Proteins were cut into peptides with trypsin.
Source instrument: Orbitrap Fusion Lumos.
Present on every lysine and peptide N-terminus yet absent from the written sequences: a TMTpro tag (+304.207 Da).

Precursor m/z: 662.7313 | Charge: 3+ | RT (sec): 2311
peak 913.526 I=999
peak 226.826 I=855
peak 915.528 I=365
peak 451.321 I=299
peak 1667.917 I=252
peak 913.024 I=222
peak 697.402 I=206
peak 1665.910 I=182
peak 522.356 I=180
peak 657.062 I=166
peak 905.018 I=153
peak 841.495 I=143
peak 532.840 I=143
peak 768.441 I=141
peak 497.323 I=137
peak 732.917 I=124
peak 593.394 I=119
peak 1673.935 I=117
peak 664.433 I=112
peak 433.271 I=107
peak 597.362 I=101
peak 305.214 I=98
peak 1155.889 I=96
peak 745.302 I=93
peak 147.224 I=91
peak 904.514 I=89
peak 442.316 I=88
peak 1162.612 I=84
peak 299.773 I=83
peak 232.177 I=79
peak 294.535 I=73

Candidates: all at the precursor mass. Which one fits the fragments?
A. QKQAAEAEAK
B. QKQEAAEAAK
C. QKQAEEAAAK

Option C. Number of matched b and y ions: 7 for A, 9 for B and 11 for C.

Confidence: 0.99
Ions assigned: whole tag = 305.214, b(1) = 433.271, y(1) = 451.321, b(3)^2 = 497.323, y(2) = 522.356, b(4)^2 = 532.840, y(3) = 593.394, b(5)^2 = 597.362, precursor-NH3^3 = 657.062, y(4) = 664.433, b(7)^2 = 697.402, b(8)^2 = 732.917, b(9)^2 = 768.441, y(6)-H2O = 904.514